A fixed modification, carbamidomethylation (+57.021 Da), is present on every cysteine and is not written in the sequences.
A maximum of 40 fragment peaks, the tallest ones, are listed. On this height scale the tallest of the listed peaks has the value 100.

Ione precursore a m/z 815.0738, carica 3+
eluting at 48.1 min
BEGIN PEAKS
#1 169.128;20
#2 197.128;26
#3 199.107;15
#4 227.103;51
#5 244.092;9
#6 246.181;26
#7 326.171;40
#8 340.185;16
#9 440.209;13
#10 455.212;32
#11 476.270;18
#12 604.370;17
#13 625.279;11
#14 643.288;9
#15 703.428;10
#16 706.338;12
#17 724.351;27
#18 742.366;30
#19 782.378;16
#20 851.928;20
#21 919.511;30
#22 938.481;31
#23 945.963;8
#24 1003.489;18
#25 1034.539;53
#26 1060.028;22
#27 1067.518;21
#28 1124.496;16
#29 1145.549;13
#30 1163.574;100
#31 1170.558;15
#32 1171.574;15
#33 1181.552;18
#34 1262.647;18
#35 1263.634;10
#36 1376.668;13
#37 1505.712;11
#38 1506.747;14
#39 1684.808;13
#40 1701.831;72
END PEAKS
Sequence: VPEIDSTPVENVEDSEVKTEVK - 0.98
Mods: none | Calculated mass: 2442.2013 Da | Error: -0.7 ppm | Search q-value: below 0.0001 | From protein: Uncharacterized protein (SMACR_03978, A0A8S9A0S3) | Neutral mass: 2442.200 Da | Stretches of unproven order: V1-P2, I4-T7, P8-V9, S15-E16, T19-E20, V21-K22
What each peak is:
197.128: b2
199.107: TP internal
227.103: PE internal
244.092: EN internal
246.181: y2
326.171: b3
340.185: PEI internal
440.209: PVEN internal
455.212: PEID internal
476.270: y4
604.370: y5
643.288: PEIDST internal
703.428: y6
724.351: b7-H2O
742.366: b7
919.511: y8
938.481: b9
1034.539: y9
1067.518: b10
1145.549: y10-H2O
1163.574: y10
1181.552: b11
1262.647: y11
1263.634: b12-NH3
1376.668: y12
1505.712: y13
1684.808: y15-NH3
1701.831: y15

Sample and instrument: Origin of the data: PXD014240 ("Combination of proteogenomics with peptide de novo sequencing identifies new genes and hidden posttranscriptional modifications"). Species: Sordaria macrospora. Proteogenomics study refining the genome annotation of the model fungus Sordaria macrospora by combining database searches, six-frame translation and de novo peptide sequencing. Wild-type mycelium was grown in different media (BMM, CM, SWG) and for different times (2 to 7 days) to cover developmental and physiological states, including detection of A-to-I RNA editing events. Sample details: strain: R19027 (wild type); genotype: wild type; genome: PRJNA391581; material: mycelium; time: 7 days; medium: BMM liquid medium; method: trypsin digestion, pH 8. Digestion of the proteins employed trypsin.